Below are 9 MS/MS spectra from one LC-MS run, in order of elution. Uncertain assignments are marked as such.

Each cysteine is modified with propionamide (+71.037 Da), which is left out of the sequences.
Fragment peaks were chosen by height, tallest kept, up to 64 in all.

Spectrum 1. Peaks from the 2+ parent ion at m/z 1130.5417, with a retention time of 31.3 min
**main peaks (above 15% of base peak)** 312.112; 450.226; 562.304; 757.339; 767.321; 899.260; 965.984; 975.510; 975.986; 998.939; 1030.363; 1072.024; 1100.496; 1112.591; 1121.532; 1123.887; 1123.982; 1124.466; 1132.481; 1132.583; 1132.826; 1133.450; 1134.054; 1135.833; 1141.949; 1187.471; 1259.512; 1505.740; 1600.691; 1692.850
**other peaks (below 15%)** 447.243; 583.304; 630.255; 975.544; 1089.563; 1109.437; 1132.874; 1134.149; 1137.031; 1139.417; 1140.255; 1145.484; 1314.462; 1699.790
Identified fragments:
  562.304 y4
  312.112 b2
  965.984 y17-H2O^2+
  1121.532 precursor-H2O^2+
  757.339 b6
  1089.563 y9
Ranked matches:
#1 CHPGYKPTTDEPTTVICQK | tentative, 60%
#2 anything else | tentative, 40%

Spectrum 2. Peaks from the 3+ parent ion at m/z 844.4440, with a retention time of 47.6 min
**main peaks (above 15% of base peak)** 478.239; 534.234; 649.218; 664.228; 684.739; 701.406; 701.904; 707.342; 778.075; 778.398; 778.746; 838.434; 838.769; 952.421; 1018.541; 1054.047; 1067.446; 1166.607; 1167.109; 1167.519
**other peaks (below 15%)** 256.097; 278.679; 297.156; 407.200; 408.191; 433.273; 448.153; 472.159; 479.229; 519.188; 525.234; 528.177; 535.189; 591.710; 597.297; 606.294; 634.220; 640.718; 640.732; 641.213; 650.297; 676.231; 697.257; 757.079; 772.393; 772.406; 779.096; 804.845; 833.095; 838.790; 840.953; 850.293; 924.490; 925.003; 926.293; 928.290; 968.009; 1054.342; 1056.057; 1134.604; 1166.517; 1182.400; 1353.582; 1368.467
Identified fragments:
  1167.109 y22^2+ 13C
  778.075 y22^3+
  838.769 precursor-NH3^3+
  1166.607 y22^2+
  701.904 y13^2+ 13C
  838.434 precursor-H2O^3+
  701.406 y13^2+
  1054.047 y20^2+
  1018.541 y19^2+
  478.239 b5-H2O
  968.009 y18^2+
  924.490 y17^2+
  408.191 b4-NH3
  479.229 b5-NH3
  597.297 b6
  407.200 b4-H2O
  1134.604 y22-CH4SO^2+
  433.273 y7^2+
  297.156 b3
Ranked matches:
#1 QAPQATSGLM[Oxidation]EPPGPSTPIVQRPR | good, 90%
Probable second peptide in the scan: NADM[Oxidation]SEDM[Oxidation]QQDAVDCATQAMEK (3+, m/z 845.33): b4 448.153, y5 606.294, b6 664.228, y6 707.342, y8 952.421, b9 1054.342, y9 1067.446, y10 1166.517, b10 1182.400, b12 1368.467

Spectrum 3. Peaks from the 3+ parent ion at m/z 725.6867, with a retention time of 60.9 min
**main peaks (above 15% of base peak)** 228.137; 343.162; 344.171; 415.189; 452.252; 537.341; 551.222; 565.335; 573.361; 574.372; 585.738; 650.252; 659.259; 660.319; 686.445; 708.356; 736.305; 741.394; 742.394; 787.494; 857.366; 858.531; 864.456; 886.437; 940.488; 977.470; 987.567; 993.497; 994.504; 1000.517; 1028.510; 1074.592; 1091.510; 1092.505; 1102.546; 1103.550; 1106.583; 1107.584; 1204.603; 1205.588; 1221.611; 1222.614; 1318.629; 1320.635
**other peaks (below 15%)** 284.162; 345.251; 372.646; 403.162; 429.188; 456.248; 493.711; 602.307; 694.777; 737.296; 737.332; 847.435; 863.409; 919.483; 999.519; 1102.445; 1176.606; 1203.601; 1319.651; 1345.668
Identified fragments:
  787.494 y7
  858.531 y8
  573.361 y5
  686.445 y6
  551.222 b9^2+
  857.366 b7
  736.305 b13-H2O^2+
  987.567 y9
  585.738 b10-H2O^2+
  650.252 b11-H2O^2+
  659.259 b11^2+
  372.646 b6^2+
  345.251 y3
  429.188 b7^2+
  403.162 b3
  694.777 b12^2+
  493.711 b8^2+
Ranked matches:
#1 CEVM[Oxidation]HGIEDSEATLEVVVK | firm, 99%

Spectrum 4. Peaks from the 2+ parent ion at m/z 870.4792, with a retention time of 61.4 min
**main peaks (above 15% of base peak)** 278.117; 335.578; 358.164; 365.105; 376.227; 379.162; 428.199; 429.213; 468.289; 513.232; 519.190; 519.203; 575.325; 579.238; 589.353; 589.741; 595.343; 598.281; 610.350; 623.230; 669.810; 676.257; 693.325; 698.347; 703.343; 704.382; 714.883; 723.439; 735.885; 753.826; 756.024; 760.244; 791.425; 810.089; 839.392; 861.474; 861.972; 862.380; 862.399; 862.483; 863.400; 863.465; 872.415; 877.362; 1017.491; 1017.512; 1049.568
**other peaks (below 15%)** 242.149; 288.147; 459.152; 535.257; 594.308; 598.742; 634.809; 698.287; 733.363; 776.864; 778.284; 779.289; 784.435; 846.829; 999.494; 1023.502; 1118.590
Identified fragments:
  723.439 b7
  1017.512 y9
  861.972 precursor-NH3^2+
  589.353 y5
  595.343 int PLEAAL
  468.289 b4
  861.474 precursor-H2O^2+
  610.350 b6
  704.382 y6
  999.494 y9-H2O
Ranked matches:
#1 KPLEAALPSEDLTDLK | good, 90%

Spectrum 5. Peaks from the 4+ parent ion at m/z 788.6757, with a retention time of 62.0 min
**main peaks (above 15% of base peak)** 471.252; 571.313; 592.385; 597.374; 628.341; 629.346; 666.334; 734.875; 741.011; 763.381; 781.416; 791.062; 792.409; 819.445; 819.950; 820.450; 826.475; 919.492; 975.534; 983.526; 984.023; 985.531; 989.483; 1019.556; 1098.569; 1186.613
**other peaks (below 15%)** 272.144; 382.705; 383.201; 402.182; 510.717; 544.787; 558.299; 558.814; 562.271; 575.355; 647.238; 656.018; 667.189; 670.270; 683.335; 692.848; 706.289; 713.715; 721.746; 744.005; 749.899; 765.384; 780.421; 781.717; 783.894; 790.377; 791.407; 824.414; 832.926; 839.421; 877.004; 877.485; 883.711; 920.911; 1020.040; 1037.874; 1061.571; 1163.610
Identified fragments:
  763.381 y7
  826.475 b7
  597.374 b5
  984.023 b19^2+
  666.334 y6
  820.450 y16^2+ 13C2
  819.950 y16^2+ 13C
  1098.569 b10-NH3
  989.483 y9
  975.534 b19-NH3^2+
  1186.613 b11
  919.492 y18^2+
  819.445 y16^2+
  983.526 y19^2+
  721.746 b21^3+
  544.787 y10^2+
  558.299 b10^2+
  692.848 b13-NH3^2+
  656.018 y19^3+
  1163.610 y23^2+
Ranked matches:
#1 RDVLITQMGTAQSIGLKPGPVPEPGAEPHR | good, 90%

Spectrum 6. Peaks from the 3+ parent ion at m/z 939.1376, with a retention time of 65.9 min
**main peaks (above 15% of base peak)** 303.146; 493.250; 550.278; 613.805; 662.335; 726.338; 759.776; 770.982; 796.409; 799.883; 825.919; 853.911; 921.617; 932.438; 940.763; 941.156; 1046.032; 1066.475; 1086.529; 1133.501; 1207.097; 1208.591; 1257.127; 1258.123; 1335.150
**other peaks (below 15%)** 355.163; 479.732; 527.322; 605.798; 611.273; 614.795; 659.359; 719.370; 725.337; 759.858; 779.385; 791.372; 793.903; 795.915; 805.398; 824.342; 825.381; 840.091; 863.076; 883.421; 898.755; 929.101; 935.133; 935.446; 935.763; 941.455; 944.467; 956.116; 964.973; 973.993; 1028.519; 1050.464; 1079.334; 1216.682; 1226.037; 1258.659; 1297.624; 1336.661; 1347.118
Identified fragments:
  613.805 b10^2+
  1257.127 y21^2+
  1046.032 b18^2+
  662.335 b11^2+
  825.919 b14^2+
  303.146 b2
  1208.591 y20^2+
  1335.150 b22^2+
  725.337 y5
Ranked matches:
#1 CKPVNTFVHEPLVDVQNVCFQEK | good, 90%

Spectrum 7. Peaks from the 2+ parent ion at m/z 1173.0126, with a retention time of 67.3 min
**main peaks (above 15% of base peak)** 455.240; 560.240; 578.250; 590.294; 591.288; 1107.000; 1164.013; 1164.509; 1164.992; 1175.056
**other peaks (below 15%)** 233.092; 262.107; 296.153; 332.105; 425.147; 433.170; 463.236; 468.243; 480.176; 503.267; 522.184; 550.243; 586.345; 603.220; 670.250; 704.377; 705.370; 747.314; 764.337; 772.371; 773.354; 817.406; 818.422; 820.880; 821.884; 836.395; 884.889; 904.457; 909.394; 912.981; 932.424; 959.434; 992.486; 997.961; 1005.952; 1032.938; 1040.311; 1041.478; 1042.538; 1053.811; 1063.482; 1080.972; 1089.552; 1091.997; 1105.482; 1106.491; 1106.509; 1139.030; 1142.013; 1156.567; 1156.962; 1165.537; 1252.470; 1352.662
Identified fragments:
  590.294 y6
  1164.509 precursor-NH3^2+
  578.250 b5
  1164.013 precursor-H2O^2+
  560.240 b5-H2O
  909.394 b7-H2O
  1156.567 y11
  817.406 y8
  764.337 b6
  332.105 b3
  1042.538 y10
Ranked matches:
#1 EDSFVWYM[Oxidation]DNPQNLPSGSSR | good, 90%

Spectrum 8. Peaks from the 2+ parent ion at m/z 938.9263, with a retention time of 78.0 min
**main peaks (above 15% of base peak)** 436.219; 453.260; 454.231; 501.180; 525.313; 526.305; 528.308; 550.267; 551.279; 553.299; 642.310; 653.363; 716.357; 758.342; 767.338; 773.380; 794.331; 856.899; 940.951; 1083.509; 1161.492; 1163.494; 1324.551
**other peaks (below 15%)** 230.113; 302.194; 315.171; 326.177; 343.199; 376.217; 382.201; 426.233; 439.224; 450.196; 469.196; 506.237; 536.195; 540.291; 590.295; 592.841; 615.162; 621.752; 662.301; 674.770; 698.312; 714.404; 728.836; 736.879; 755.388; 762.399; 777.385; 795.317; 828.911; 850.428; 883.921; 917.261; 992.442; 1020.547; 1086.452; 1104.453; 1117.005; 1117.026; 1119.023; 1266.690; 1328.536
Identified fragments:
  454.231 b4
  553.299 b5
  436.219 b4-H2O
  1161.492 y9
  1324.551 y10
  550.267 y4
  773.380 b7
  716.357 b6
  767.338 y12-H2O^2+
  794.331 y6
  1083.509 b9
  426.233 a4
  343.199 int ITQ
  1104.453 y8
  1086.452 y8-H2O
  230.113 int TQ
  376.217 y3
  326.177 b3
Ranked matches:
#1 [Gln->pyro-Glu]-QITQVYGFYDECQTK | firm, 99%

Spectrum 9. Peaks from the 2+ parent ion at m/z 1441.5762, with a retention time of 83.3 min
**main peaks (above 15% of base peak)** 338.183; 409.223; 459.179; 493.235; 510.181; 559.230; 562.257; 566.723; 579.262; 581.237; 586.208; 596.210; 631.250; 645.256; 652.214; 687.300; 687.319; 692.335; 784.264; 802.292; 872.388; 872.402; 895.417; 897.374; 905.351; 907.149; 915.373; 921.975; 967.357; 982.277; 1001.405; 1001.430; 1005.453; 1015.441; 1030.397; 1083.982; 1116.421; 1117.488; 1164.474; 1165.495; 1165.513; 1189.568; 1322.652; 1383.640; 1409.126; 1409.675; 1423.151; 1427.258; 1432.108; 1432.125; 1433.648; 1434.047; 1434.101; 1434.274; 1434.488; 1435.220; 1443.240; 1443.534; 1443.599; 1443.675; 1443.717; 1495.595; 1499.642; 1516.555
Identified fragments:
  1030.397 b9
  897.374 b8-H2O
  915.373 b8
  586.208 b5
  802.292 b7
  1001.430 y8
  687.319 y5
  1164.474 y9
  872.388 y7
  784.264 b7-H2O
  1516.555 b13
  1495.595 y12
  409.223 y3
  338.183 y2
Ranked matches:
#1 SGYDYSELDPEMEMAYEGQYDAYR | firm, 99%

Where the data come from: The sample was obtained from Homo sapiens. Recorded for this sample: material: cerebral cortex; clinical group: chronic traumatic encephalopathy; extract: sarkosyl-insoluble fraction. The enzyme used for digestion was trypsin. Which instrument? timsTOF Pro.